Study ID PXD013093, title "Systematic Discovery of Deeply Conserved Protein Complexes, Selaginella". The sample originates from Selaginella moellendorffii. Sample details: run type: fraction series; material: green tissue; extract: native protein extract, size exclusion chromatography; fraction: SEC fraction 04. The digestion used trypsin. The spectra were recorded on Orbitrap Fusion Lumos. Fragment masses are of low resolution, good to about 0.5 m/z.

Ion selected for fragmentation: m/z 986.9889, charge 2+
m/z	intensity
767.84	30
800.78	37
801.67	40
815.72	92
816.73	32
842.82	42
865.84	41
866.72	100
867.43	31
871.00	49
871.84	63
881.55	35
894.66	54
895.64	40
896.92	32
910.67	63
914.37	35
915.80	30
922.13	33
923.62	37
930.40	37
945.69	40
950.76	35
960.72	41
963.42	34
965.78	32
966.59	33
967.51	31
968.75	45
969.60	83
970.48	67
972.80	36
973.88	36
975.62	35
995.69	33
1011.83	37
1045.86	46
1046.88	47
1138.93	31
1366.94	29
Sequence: AFGMLAGGSGLTPM(+15.99)YQVTR
Estimated probability: 30%
Runners-up: AFGM(+15.99)LAGGSGLTPMYQVTR (confidence 30%); MGSAYPTIAADAFARFQR (confidence 15%)
Precursor neutral mass: 1971.963 Da
Identified fragments (best match): nothing assigned